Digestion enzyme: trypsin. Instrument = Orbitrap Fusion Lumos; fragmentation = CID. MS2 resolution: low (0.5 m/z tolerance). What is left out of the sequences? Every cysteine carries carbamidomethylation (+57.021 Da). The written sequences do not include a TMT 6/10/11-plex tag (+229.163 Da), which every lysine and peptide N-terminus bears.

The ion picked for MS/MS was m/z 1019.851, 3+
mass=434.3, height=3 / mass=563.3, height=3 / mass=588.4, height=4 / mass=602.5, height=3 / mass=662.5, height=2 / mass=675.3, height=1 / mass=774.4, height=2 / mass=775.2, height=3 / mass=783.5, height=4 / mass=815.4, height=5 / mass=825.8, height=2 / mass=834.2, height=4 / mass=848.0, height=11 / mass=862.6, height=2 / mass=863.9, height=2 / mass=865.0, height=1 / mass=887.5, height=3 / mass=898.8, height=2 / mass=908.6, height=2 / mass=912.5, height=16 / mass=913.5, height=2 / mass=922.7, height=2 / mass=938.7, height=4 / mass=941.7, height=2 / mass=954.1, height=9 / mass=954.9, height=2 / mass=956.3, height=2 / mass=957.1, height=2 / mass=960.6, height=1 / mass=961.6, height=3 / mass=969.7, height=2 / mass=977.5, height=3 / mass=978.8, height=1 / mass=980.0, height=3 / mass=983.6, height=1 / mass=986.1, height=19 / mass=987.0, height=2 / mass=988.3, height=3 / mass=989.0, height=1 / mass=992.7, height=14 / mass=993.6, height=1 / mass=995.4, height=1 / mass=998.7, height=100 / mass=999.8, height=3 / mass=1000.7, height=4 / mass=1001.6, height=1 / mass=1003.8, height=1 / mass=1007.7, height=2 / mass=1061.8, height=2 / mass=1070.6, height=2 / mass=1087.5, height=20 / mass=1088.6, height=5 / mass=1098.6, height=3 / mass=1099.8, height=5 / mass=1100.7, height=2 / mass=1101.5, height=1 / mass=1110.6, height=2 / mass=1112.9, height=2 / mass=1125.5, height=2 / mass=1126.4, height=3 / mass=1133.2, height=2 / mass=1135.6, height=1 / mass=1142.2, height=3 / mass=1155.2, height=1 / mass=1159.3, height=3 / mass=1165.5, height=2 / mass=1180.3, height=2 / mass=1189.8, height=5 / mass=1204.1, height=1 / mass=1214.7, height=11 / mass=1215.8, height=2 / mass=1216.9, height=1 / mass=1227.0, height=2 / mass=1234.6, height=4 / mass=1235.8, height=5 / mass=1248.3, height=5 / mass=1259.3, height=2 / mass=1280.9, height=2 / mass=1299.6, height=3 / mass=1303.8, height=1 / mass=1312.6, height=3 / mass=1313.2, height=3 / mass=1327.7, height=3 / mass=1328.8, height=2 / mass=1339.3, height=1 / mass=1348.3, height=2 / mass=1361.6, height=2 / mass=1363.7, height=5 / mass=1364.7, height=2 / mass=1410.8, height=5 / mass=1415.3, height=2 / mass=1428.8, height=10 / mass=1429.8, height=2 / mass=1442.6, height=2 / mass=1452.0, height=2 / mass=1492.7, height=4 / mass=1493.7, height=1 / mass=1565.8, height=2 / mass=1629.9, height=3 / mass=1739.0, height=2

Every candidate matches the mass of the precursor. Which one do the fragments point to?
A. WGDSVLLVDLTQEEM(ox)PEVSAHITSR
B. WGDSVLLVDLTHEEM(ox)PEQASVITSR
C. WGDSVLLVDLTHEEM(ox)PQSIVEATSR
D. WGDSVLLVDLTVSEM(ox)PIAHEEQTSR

WGDSVLLVDLTHEEM(ox)PQSIVEATSR, listed as C. For the b and y ions, the match counts are 18 for A, 28 for B, 34 for C and 20 for D.

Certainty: 99%
Ion assignments: 1087.5 [y10]; 986.1 [b15^2]; 912.5 [b14^2]; 1214.7 [b9]; 848.0 [b13^2]; 1428.8 [b11]; 1248.3 [b20^2]; 815.4 [y14^2]; 1088.6 [y10+i]; 1363.7 [y12]; 1099.8 [b8]; 1235.8 [y22^2]; 1410.8 [b11-H2O]; 588.4 [b3]; 783.5 [b12^2]; 1234.6 [y11]; 1000.7 [b7]; 1492.7 [y13]; 980.0 [y17^2]; 563.3 [y5]; 1327.7 [b10]; 887.5 [b6]; 1142.2 [b18^2]; 1098.6 [b17^2]; 434.3 [y4]; 1629.9 [y14]; 922.7 [y16^2]; 1429.8 [b11+i]; 774.4 [b5]; 1215.8 [b9+i]; 1100.7 [b8+i]; 662.5 [y6]; 1364.7 [y12+i]; 1328.8 [b10+i]; 1001.6 [b7+i]; 1493.7 [y13+i]